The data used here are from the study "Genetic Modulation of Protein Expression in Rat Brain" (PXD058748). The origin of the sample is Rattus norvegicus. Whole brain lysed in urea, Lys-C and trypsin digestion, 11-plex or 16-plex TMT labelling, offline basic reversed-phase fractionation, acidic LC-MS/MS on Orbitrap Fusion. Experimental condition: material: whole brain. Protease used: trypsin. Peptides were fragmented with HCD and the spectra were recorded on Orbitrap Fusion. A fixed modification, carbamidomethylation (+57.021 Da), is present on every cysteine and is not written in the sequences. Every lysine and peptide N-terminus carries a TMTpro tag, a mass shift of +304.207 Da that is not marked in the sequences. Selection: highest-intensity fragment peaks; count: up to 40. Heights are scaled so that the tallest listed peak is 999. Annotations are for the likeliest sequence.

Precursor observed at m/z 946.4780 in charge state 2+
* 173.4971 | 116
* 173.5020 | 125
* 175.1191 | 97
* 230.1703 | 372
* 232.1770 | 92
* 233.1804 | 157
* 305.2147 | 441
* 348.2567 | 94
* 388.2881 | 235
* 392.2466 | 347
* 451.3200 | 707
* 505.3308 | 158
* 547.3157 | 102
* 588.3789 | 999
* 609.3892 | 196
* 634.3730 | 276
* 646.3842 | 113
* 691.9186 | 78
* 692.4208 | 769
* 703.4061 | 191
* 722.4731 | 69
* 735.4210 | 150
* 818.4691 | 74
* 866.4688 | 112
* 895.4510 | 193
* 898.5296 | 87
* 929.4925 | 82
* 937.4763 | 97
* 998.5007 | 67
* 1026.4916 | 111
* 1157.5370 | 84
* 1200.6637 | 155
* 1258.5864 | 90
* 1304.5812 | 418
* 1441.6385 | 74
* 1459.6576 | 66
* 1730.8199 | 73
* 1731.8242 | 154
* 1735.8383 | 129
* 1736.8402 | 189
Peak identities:
305.2147 whole tag
392.2466 b1
451.3200 y1
505.3308 b2
588.3789 y2
634.3730 b3
703.4061 y3
735.4210 b4
866.4688 y4
895.4510 b5
937.4763 parent-H2O++
998.5007 a6
1026.4916 b6
1157.5370 y6
1258.5864 y7
1304.5812 b8
1441.6385 b9
Proposed sequence: SLETCMYDHK
Match probability: 0.99
Other possibilities: -
Elemental formula: C69[13C]14H132N16[15N]4O25S2
Theoretical neutral mass: 1890.9465 Da
Error: -2.7 ppm
Explained intensity: 55%
Cleavages seen: 9 of 9
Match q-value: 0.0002
Order not shown by the fragments: none